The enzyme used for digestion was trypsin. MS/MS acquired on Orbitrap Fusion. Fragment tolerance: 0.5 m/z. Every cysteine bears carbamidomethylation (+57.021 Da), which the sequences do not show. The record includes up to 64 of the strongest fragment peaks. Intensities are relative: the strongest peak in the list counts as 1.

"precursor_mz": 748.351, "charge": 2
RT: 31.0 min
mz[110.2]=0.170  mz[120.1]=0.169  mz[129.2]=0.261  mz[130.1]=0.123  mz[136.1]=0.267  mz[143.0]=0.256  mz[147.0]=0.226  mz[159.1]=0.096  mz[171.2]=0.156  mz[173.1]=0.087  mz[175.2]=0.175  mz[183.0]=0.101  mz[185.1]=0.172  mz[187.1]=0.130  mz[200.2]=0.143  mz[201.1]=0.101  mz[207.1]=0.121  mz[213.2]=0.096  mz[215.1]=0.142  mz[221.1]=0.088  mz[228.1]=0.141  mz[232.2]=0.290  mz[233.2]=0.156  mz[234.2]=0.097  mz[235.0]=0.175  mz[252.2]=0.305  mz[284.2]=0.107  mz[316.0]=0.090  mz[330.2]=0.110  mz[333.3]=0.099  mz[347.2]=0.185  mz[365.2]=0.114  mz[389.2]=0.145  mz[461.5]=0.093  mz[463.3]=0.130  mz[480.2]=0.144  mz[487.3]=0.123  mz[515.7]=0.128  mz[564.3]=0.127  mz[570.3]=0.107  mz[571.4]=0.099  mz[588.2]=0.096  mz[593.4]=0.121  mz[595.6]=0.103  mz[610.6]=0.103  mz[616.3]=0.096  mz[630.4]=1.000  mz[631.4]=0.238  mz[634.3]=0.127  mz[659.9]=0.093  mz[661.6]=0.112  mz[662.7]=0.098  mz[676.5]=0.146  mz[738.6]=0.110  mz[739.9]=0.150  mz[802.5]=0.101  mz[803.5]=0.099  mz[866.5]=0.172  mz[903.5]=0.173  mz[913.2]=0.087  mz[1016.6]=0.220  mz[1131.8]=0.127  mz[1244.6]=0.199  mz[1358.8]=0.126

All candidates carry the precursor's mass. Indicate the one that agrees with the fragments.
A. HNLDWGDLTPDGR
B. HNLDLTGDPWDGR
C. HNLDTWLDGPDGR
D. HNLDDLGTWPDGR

Candidate B. Tally of matched b and y ions: 11 for A, 16 for B, 12 for C and 14 for D.

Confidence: 99%
Explained peaks: imm(W) 159.1, y1 175.2, y2 232.2, b2 252.2, y3-NH3 330.2, y3 or b3-H2O 347.2, b3 365.2, b4-NH3 463.3, b4 480.2, b5 593.4, y5 630.4, y5 13C 631.4, b12^2 661.6, b6-H2O 676.5, y7 802.5, b8 866.5, y8 903.5, y9 1016.6, y11 1244.6, y12 1358.8